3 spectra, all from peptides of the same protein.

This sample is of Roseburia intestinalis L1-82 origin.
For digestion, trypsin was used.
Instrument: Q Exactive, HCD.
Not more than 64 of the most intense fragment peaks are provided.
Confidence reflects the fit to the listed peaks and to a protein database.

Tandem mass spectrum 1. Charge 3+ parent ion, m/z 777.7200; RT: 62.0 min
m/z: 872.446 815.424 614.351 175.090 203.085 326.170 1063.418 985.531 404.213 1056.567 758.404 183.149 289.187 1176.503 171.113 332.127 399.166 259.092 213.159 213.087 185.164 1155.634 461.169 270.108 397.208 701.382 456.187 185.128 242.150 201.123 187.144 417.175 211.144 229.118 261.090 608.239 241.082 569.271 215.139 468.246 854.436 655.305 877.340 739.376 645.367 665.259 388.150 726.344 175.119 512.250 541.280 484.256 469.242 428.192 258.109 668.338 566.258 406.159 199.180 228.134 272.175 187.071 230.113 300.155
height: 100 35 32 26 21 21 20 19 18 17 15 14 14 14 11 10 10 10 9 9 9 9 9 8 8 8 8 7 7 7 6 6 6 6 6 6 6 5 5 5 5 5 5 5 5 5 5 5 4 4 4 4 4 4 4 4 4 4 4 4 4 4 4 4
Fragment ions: 171.113 = internal VA, 175.090 = a2, 183.149 = internal PI-CO, 185.128 = internal AI, 185.164 = internal IV-CO, 187.071 = internal DA, 201.123 = y2-NH3, 203.085 = b2, 211.144 = internal PI, 213.087 = internal PD, 213.159 = internal IV, 228.134 = internal IGG, 229.118 = internal ID, 241.082 = internal EE-H2O, 242.150 = internal AIG, 258.109 = internal DAA, 259.092 = internal EE, 261.090 = internal ME, 270.108 = internal GPD, 289.187 = y3, 300.155 = internal IDA, 326.170 = internal PID, 332.127 = b3, 388.150 = internal EEF-H2O, 397.208 = internal PIDA, 399.166 = internal PDW, 404.213 = y4, 406.159 = internal EEF, 417.175 = internal FGPD, 456.187 = internal GPDW, 461.169 = b4, 468.246 = internal PIDAA, 512.250 = internal PDWI, 608.239 = b5, 614.351 = y6, 665.259 = b6, 701.382 = y7, 758.404 = y8, 815.424 = y9, 854.436 = y10-H2O, 872.446 = y10, 877.340 = b8, 985.531 = y11, 1056.567 = y12, 1063.418 = b9, 1155.634 = y13, 1176.503 = b10
Interpretation: AMEEFGPDWIVAIGGGSPIDAAK
Certainty: secure
Other contenders: none in contention

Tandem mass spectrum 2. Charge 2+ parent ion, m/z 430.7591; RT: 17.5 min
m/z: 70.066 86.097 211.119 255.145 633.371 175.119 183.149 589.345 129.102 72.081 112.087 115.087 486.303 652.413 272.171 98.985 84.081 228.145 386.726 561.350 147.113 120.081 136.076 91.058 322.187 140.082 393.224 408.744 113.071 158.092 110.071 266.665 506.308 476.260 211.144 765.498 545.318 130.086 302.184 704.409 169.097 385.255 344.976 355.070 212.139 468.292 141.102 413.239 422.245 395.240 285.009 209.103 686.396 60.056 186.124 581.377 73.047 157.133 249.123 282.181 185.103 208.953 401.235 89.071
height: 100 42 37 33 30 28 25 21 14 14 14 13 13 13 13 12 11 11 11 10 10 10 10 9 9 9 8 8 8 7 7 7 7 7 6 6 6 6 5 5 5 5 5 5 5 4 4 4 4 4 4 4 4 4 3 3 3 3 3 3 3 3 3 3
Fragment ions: 70.066 = immonium P, 86.097 = immonium L/I, 112.087 = immonium R-NH3, 120.081 = immonium F, 158.092 = y1-NH3, 175.119 = y1, 183.149 = internal LP-CO, 211.119 = b2-NH3, 211.144 = internal LP, 228.145 = b2, 249.123 = internal FT, 255.145 = y2-NH3, 272.171 = y2, 385.255 = y3, 386.726 = y6-NH3^2, 395.240 = y6^2, 422.245 = prec-NH3^2, 468.292 = y4-H2O, 476.260 = b4, 486.303 = y4, 561.350 = a5, 589.345 = b5, 633.371 = y5, 686.396 = b6
Interpretation: ARFTLPR
Certainty: secure
Other contenders: none in contention

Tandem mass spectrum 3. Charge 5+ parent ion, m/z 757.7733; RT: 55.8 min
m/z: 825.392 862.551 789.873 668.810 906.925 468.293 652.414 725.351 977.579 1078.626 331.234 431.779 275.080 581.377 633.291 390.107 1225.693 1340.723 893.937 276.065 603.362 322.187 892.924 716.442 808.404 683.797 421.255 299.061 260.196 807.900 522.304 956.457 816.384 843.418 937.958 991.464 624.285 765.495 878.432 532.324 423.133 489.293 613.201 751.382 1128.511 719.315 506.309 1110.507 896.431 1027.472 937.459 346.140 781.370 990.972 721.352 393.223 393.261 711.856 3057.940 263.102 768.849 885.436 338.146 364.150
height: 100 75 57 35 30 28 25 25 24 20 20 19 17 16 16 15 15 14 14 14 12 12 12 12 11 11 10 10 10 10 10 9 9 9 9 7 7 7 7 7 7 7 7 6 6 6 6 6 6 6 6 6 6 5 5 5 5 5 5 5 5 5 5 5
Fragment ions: 260.196 = y2, 263.102 = internal DF, 275.080 = internal NC[Carbamidomethyl], 276.065 = internal C[Carbamidomethyl]D, 322.187 = internal HAI, 331.234 = y3, 346.140 = internal EAY-H2O, 364.150 = internal EAY, 390.107 = internal NC[Carbamidomethyl]D, 393.223 = internal ALHA, 393.261 = a4, 421.255 = b4, 423.133 = internal C[Carbamidomethyl]DF, 431.779 = y8^2, 468.293 = y4, 489.293 = y9^2, 522.304 = b5, 532.324 = internal PLALH, 581.377 = y5, 603.362 = internal PLALHA, 624.285 = b12-H2O^2, 633.291 = b12^2, 652.414 = y6, 668.810 = b13^2, 725.351 = b14^2, 765.495 = y7, 789.873 = b15^2, 807.900 = y14^2, 808.404 = y14^2 isotope, 816.384 = b16-H2O^2, 825.392 = b8, 843.418 = y15^2, 862.551 = y8, 885.436 = y16-NH3^2, 893.937 = y16^2, 896.431 = b9, 906.925 = b17^2, 937.459 = y17^2, 937.958 = y17^2 isotope, 956.457 = b18^2, 977.579 = y9, 990.972 = b19-H2O^2, 1027.472 = b10, 1078.626 = y10, 1110.507 = b11-H2O, 1128.511 = b11, 1225.693 = y11, 1340.723 = y12
Interpretation: LVAHTGMDAMTHAIEAYVSTANC[Carbamidomethyl]DFTDPLALHAIK
Certainty: secure
Other contenders: none in contention

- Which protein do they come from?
  Alcohol dehydrogenase, iron-dependent (adhE, C7GES6).

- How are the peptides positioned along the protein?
  ARFTLPR (2-8), AMEEFGPDWIVAIGGGSPIDAAK (78-100), LVAHTGMDAMTHAIEAYVSTANCDFTDPLALHAIK (185-219).

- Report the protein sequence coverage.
  65 of 405 residues covered (16%).